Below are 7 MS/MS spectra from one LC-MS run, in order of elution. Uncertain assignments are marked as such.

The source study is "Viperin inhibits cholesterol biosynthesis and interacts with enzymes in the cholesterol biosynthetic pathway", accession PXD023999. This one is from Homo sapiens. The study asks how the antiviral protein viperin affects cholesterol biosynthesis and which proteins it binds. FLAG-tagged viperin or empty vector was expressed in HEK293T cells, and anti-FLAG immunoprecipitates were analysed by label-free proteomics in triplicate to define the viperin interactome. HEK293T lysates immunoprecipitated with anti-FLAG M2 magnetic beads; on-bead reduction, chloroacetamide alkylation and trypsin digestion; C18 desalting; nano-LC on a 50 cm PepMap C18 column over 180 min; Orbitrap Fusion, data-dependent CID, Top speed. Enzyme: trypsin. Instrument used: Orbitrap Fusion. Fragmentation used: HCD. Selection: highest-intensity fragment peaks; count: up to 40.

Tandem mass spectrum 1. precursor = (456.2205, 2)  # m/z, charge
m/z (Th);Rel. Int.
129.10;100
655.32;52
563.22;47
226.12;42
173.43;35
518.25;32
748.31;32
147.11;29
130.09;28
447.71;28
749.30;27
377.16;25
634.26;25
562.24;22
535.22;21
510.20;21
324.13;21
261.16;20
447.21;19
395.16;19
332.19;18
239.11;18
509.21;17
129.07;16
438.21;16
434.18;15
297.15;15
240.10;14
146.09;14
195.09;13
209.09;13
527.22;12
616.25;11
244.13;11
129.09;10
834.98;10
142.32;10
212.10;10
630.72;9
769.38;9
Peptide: QQHGEANK - secure
Modifications: none
Share of listed intensity explained: 65%
Matched peaks:
129.10  y(1)-H2O+
130.09  y(1)-NH3+
147.11  y(1)+
195.09  internal-HG
239.11  b(2)-H2O+
240.10  b(2)-NH3+
244.13  y(2)-NH3+
261.16  y(2)+
324.13  internal-HGE
332.19  y(3)+
377.16  b(3)-NH3+
395.16  internal-HGEA
434.18  b(4)-NH3+
447.21  precursor-H2O++
447.71  precursor-NH3++
518.25  y(5)+
562.24  b(5)-H2O+
563.22  b(5)-NH3+
634.26  b(6)-NH3+
655.32  y(6)+
748.31  b(7)-NH3+

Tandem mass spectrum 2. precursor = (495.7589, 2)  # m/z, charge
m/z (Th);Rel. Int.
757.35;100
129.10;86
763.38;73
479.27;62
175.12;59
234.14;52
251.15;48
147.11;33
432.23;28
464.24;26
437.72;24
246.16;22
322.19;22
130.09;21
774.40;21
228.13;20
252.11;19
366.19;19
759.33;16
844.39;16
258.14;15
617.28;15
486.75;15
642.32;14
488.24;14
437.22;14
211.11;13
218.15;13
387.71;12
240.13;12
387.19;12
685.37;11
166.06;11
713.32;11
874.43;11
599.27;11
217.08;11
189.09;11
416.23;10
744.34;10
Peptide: VQTEKEEK - favoured
Matched peaks:
129.10  y(1)-H2O+
130.09  y(1)-NH3+
147.11  y(1)+
211.11  b(2)-NH3+
228.13  b(2)+
258.14  y(2)-H2O+
387.19  y(3)-H2O+
437.22  y(7)-H2O++
437.72  y(7)-NH3++
486.75  precursor-H2O++
488.24  internal-TEKE
763.38  y(6)+
844.39  b(7)+

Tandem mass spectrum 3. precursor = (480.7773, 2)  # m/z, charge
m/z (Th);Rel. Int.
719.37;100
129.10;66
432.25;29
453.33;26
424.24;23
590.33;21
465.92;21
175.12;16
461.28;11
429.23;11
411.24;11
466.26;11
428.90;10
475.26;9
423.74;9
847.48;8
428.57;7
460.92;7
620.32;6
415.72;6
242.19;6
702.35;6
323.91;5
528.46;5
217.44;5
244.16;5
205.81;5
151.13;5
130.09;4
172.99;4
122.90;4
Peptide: LKEEASKR - probable
Modifications: none
Share of listed intensity explained: 40%
Matched peaks:
175.12  y(1)+
242.19  b(2)+
415.72  y(7)-NH3++
424.24  y(7)++
461.28  y(4)+
590.33  y(5)+
719.37  y(6)+

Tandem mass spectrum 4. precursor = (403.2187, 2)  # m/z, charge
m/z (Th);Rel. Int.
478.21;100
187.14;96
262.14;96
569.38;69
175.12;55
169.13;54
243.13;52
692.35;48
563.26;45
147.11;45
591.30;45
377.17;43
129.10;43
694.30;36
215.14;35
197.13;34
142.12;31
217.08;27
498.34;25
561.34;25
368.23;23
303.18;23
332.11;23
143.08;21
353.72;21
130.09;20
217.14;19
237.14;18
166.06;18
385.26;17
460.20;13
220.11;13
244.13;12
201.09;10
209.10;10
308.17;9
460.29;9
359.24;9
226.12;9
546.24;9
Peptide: ESDLTLK - uncertain; LTSELDK - outside chance
Matched peaks for the first candidate:
129.10  y(1)-H2O+
130.09  y(1)-NH3+
147.11  y(1)+
217.08  b(2)+
332.11  b(3)+
546.24  b(5)+

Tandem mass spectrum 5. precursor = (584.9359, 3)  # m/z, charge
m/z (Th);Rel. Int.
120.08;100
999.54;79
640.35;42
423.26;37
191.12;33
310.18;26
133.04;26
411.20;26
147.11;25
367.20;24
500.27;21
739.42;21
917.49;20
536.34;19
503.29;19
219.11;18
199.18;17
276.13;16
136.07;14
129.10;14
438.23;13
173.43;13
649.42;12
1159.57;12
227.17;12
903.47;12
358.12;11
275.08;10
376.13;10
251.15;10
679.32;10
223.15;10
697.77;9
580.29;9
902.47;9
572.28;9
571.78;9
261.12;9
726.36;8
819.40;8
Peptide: FAC[Carbamidomethyl]NTC[Carbamidomethyl]PYVHNITR - secure
Modifications: carbamidomethylation on C3 and carbamidomethylation on C6
Share of listed intensity explained: 57%
Matched peaks:
120.08  imm. F
133.04  imm. C(cam)
136.07  imm. Y
191.12  a(2)+
219.11  b(2)+
261.12  internal-PY
275.08  internal-C[Carbamidomethyl]N
358.12  internal-C[Carbamidomethyl]NT-H2O
376.13  internal-C[Carbamidomethyl]NT
500.27  y(8)++
503.29  y(4)+
571.78  y(9)-NH3++
572.28  y(9)-NH3++ iso1
580.29  y(9)++
640.35  y(5)+
679.32  y(11)-NH3++
739.42  y(6)+
999.54  y(8)+
1159.57  y(9)+

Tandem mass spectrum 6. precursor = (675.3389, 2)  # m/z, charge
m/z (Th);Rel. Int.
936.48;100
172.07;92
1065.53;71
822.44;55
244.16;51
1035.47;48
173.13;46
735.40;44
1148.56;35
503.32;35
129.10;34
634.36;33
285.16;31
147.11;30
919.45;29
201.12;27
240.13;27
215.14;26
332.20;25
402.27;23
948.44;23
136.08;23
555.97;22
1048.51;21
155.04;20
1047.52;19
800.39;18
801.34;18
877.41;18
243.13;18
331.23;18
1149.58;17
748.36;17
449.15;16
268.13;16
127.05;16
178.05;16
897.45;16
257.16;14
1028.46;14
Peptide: GNLENSTMTAAIK - secure
Modifications: none
Share of listed intensity explained: 60%
Matched peaks:
129.10  y(1)-H2O+
147.11  y(1)+
155.04  b(2)-NH3+
172.07  b(2)+
215.14  internal-LE-CO
243.13  internal-LE
257.16  a(3)+
268.13  b(3)-NH3+
285.16  b(3)+
331.23  y(3)+
402.27  y(4)+
503.32  y(5)+
634.36  y(6)+
735.40  y(7)+
822.44  y(8)+
919.45  y(9)-NH3+
936.48  y(9)+
1047.52  y(10)-H2O+
1048.51  y(10)-NH3+
1065.53  y(10)+

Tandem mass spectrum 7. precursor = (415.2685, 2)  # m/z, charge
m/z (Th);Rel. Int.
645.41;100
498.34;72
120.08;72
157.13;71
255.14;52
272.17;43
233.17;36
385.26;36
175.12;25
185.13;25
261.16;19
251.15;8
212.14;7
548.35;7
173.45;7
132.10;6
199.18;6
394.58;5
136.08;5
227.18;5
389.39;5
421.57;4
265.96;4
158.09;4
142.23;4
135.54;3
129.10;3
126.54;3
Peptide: ALFLIPR - uncertain; ALLFIPR - uncertain
Matched peaks for the first candidate:
120.08  imm. F
157.13  a(2)+
158.09  y(1)-NH3+
175.12  y(1)+
185.13  b(2)+
199.18  internal-LI-CO
227.18  internal-LI
233.17  internal-LF-CO
255.14  y(2)-NH3+
261.16  internal-LF
272.17  y(2)+
385.26  y(3)+
498.34  y(4)+
645.41  y(5)+